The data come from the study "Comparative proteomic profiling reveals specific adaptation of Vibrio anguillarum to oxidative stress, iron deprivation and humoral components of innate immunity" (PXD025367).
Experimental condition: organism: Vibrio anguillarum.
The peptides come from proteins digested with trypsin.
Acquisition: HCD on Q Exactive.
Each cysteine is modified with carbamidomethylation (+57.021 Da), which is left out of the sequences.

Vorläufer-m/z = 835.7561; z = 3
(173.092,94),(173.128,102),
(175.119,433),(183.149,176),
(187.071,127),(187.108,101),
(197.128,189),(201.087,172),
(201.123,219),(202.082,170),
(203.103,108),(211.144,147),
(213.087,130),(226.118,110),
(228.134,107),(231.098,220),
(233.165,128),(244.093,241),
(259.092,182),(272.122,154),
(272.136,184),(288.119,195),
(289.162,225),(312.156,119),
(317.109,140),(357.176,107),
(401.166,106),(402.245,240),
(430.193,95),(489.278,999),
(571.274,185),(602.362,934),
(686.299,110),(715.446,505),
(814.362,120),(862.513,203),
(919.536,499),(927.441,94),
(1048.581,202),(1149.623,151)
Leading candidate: AAEEGLDQINSDLTEGFILSLNR
Confidence: 99%
Not ruled out: nothing close
Elemental formula: C107H173N29O40
Precursor error: +2.8 ppm
Explained intensity: 89%
Bonds covered: 16 of 22
Measured neutral mass: 2504.246 Da
Peak assignments: 173.092 = int(AE-CO) | 173.128 = int(LS-CO) | 175.119 = y1+ | 187.071 = int(EG) | 201.087 = int(AE) | 201.123 = int(LS) | 202.082 = int(NS) | 203.103 = int(TE-CO) | 213.087 = int(TE-H2O) | 228.134 = int(IN) | 231.098 = int(TE) | 244.093 = int(DQ) | 259.092 = int(EE) | 272.122 = b3+ | 272.136 = y2-NH3+ | 288.119 = int(TEG) | 289.162 = y2+ | 317.109 = int(NSD) | 357.176 = int(LDQ) | 401.166 = b4+ | 402.245 = y3+ | 430.193 = int(INSD) | 489.278 = y4+ | 571.274 = b6+ | 602.362 = y5+ | 686.299 = b7+ | 715.446 = y6+ | 814.362 = b8+ | 862.513 = y7+ | 919.536 = y8+ | 927.441 = b9+ | 1048.581 = y9+ | 1149.623 = y10+